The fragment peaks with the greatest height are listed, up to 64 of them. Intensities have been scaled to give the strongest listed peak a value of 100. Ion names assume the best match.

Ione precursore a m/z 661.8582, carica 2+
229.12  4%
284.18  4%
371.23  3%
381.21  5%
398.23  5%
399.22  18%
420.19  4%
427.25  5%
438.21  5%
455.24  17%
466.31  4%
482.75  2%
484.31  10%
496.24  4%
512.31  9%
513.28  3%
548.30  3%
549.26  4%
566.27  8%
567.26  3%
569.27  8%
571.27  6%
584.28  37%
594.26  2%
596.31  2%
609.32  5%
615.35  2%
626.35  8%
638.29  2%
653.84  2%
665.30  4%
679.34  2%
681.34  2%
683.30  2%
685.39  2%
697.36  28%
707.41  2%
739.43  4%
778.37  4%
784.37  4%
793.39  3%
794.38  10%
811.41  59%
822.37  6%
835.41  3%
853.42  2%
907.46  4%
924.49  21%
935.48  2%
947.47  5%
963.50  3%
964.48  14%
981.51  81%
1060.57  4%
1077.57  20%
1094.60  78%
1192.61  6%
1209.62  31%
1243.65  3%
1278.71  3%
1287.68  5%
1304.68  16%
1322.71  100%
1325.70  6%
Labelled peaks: y4 (455.24); y5 (584.28); y6 (697.36); y7 (811.41); y8 (924.49); y9 (981.51); y10 (1094.60); y11 (1209.62); b2 (229.12); b4 (399.22); b5 (512.31); b6 (626.35); b7 (739.43); y4-NH3 (438.21); y5-H2O (566.27); y5-NH3 (567.26); y7-H2O (793.39); y7-NH3 (794.38); y8-NH3 (907.46); y9-H2O (963.50); y9-NH3 (964.48); y9-NH3^2+ (482.75); y10-NH3 (1077.57); y11-NH3 (1192.61); y11-H2O^2+ (596.31); b4-H2O (381.21); b6-NH3 (609.32); a4 (371.23); a5 (484.31); prec (1322.71)
Sequence: LDIGINIEGNHK (low); alternatively LDIGLNIEGNHK (low)
Mass alone cannot separate the I and L versions.

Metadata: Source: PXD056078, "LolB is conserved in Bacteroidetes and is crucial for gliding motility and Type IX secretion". Sample source (organism): Flavobacterium johnsoniae. Digest: trypsin. Measured on timsTOF Pro.